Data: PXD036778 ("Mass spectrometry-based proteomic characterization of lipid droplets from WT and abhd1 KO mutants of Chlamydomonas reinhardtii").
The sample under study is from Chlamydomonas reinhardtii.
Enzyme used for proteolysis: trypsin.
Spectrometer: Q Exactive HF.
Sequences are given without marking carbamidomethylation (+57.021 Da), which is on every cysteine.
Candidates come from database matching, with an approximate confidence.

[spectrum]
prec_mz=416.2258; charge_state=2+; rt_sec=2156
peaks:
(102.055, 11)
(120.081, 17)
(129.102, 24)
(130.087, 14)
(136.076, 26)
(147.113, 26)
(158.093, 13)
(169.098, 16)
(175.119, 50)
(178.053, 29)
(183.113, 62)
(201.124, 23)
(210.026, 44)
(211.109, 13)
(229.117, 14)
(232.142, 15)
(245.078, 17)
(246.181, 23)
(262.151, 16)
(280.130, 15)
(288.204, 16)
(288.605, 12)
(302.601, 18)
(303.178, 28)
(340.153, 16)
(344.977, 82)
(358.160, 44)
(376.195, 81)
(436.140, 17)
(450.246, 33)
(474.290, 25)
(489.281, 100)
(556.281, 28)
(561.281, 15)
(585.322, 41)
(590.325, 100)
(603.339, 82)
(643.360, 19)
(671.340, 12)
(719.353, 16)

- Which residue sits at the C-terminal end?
  Lysine (K)

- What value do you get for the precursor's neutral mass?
  830.437 Da; that is (m/z − 1.00728) times 2.

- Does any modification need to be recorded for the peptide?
  No, nothing to report.

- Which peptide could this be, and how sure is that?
  1. EVEDLVK [90%]

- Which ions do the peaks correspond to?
  603.339	y5
358.160	b3
585.322	y5-H2O
147.113	y1
474.290	y4
129.102	y1-H2O
201.124	a2
246.181	y2
340.153	b3-H2O
229.117	b2
130.087	y1-NH3
211.109	b2-H2O
102.055	a1

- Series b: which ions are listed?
  b2 and b3.

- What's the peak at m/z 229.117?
  mz=229.117; ion=b2; description=the first 2 residues (EV), charge 1+